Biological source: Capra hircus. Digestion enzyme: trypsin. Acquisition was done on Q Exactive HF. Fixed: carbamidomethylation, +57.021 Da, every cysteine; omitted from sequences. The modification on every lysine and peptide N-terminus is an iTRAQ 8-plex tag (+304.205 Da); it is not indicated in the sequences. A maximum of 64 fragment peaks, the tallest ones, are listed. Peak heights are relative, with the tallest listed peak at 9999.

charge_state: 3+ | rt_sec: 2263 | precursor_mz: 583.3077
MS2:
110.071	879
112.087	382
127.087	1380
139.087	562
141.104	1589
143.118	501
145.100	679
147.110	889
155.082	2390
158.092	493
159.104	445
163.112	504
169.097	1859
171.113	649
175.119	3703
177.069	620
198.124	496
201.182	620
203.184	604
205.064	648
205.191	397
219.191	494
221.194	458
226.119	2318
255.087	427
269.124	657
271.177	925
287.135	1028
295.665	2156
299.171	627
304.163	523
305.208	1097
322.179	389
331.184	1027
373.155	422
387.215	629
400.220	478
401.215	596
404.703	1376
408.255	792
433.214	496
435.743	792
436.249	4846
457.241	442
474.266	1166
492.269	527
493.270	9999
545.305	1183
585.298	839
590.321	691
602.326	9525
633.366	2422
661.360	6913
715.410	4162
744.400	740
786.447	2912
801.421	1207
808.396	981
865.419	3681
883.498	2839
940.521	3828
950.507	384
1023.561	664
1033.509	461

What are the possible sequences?
MGPAM(ox)GPALGAGIER
Match probability: 0.99

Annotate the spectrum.
mz,ion
493.270,b2
602.326,y6
661.360,b4
436.249,b1
715.410,y7
940.521,y10
175.119,y1
865.419,b6
786.447,y8
883.498,y9
633.366,a4
155.082,internal-GP
226.119,internal-GPA
169.097,internal-PA
127.087,internal-GP-CO
801.421,b6-CH4SO
545.305,y5
474.266,y4
287.135,y2-NH3
808.396,b5
585.298,y6-NH3
408.255,a1
744.400,b5-CH4SO
590.321,b3
1023.561,y11-CH4SO
171.113,internal-LG
205.064,internal-M(ox)G
299.171,internal-LGAG
177.069,internal-M(ox)G-CO
304.163,y2
143.118,internal-LG-CO
158.092,y1-NH3
400.220,y3-NH3
1033.509,b8
457.241,y4-NH3
373.155,internal-GPAM(ox)
112.087,imm. R-NH3

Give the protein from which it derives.
RRM domain-containing protein (A0A8C2P474), residues 618 to 632 (not unique: other genes encoding it, 3).